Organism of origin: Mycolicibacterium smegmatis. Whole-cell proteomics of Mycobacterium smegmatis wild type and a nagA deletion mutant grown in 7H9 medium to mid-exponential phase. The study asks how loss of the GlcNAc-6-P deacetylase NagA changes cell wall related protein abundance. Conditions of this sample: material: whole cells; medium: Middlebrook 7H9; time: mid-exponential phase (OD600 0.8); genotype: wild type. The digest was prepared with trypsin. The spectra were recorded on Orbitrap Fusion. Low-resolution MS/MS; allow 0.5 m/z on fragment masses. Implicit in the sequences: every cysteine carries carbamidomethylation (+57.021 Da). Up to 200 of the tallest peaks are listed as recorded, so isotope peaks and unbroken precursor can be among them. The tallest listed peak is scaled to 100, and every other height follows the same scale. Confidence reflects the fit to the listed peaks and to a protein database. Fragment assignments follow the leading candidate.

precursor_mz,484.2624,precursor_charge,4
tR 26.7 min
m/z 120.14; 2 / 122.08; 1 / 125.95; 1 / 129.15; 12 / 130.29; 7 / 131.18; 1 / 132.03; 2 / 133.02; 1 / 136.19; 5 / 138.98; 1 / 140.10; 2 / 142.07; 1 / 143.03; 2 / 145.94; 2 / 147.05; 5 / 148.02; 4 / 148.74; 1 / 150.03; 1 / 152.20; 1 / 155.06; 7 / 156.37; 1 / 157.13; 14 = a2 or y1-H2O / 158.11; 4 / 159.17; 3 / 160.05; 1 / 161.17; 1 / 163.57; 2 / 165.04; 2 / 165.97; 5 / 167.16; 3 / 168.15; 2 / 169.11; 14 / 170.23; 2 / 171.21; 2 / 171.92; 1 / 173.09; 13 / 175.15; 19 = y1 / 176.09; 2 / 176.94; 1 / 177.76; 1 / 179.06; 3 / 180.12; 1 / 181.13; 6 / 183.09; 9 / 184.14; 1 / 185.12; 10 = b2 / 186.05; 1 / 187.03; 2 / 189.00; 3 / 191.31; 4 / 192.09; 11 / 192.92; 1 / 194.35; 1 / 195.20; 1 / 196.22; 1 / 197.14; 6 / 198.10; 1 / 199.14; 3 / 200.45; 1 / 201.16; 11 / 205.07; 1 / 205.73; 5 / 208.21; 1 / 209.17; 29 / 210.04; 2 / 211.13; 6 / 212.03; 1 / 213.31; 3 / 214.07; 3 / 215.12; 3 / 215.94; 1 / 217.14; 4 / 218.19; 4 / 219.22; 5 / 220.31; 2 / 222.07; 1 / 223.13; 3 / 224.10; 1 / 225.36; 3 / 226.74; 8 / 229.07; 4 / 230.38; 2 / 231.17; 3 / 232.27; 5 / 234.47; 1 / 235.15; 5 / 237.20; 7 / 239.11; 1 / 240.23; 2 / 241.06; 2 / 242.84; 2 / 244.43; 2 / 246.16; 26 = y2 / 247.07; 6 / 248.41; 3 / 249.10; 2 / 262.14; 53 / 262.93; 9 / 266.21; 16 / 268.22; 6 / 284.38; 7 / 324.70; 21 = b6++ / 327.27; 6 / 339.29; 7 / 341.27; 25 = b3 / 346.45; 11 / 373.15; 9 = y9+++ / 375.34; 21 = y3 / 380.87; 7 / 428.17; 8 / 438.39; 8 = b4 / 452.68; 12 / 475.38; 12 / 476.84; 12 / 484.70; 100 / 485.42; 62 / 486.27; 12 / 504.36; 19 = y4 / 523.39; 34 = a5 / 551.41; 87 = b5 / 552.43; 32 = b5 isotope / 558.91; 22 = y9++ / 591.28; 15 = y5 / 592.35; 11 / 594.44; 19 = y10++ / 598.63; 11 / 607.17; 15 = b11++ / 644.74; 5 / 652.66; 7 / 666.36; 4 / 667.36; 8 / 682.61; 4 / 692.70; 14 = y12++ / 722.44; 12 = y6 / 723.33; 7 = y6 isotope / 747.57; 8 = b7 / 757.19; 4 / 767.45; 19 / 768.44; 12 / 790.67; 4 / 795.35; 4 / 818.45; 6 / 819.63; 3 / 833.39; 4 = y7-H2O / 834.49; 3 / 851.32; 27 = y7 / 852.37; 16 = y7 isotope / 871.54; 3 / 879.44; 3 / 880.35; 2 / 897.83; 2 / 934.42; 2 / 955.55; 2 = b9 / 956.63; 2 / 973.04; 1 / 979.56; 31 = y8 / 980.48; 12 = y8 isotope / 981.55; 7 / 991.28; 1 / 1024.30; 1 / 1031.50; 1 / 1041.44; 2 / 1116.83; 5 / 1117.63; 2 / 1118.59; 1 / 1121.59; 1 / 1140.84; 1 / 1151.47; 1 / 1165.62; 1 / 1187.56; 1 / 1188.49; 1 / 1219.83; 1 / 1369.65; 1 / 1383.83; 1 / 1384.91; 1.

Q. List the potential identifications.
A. ALRPLPVAHKEMSEEAR
Confidence: confident, 99%

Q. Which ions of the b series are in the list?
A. b2, b3, b4, b5, b6, b7, b9 and b11.

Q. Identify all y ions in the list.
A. y1, y2, y3, y4, y5, y6, y7, y8, y9, y10 and y12.

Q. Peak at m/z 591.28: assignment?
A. Ion: y5. m/z: 591.28. Corresponds to the last 5 residues (SEEAR), charge 1+.

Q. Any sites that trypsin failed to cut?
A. Missed cleavage count: 1; located after K10.